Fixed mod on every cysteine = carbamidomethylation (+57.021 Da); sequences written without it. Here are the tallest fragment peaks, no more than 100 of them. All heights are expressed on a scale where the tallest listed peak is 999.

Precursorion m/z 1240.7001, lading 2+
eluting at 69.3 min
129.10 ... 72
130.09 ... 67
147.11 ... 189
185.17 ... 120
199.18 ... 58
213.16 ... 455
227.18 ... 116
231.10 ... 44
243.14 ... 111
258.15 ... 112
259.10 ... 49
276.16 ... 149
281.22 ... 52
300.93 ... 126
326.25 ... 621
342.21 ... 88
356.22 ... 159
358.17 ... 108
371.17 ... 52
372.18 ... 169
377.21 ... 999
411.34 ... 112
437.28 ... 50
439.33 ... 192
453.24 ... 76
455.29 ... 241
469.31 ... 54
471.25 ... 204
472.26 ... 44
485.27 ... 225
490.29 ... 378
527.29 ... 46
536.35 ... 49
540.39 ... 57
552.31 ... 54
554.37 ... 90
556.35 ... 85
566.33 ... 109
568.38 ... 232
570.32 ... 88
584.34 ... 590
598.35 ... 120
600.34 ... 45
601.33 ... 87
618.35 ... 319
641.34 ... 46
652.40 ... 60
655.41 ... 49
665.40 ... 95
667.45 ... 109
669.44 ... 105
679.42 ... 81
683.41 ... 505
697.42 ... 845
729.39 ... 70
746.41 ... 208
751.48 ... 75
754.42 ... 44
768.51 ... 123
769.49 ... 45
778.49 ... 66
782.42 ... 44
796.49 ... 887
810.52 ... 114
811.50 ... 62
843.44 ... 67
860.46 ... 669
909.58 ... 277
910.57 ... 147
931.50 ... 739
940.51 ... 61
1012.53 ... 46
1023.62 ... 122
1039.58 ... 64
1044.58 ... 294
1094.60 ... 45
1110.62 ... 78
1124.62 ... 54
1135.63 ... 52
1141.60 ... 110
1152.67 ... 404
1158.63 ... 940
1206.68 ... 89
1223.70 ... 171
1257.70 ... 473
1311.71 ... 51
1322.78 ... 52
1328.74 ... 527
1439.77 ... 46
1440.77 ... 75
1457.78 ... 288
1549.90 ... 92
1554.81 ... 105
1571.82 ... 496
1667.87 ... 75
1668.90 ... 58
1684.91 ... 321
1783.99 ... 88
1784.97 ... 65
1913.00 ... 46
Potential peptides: {"IVLLEEVLNEAVNLANQQITEK": 0.99}
Modified residues: none; Chemical formula: C109H186N28O37; Calculated monoisotopic mass: 2479.3534 Da; Precursor error: +13.0 ppm; Matched intensity: 79%; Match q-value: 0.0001; Protein match: Arginine--tRNA ligase (argS, A0AAW9K761); Taxon: Carnobacterium maltaromaticum; Order taken from the database: I1-V2
Explained peaks:
147.11  y1
276.16  y2
377.21  y3
490.29  y4
618.35  y5
746.41  y6
860.46  y7
931.50  y8
1044.58  y9
1158.63  y10
1257.70  y11
1328.74  y12
1457.78  y13
729.39  y13 2+
1571.82  y14
1684.91  y15
1783.99  y16
213.16  b2
326.25  b3
439.33  b4
568.38  b5
697.42  b6
796.49  b7
909.58  b8
1023.62  b9
1152.67  b10
1223.70  b11
1322.78  b12
1549.90  b14
129.10  y1-H2O
130.09  y1-NH3
258.15  y2-H2O
600.34  y5-H2O
601.33  y5-NH3
843.44  y7-NH3
1141.60  y10-NH3
1311.71  y12-NH3
1439.77  y13-H2O
1667.87  y15-NH3
1012.53  y18-H2O 2+
679.42  b6-H2O
778.49  b7-H2O
1135.63  b10-NH3
1206.68  b11-NH3
185.17  a2
411.34  a4
540.39  a5
199.18  int. LL-CO
227.18  int. LL
231.10  int. TE
243.14  int. LE
259.10  int. EE
342.21  int. EVL
356.22  int. LLE
358.17  int. EEV
371.17  int. NQQ
372.18  int. LEE
455.29  int. VLLE
471.25  int. LEEV
485.27  int. LLEE
1440.77  y13-H2O isotope

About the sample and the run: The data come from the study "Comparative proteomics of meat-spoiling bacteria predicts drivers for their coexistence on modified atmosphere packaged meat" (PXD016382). Sample conditions: material: bacterial cells; medium: meat simulation medium; time: exponential growth phase. The sample was digested using trypsin. The instrument in this experiment was Q Exactive HF-X; ions were fragmented by HCD.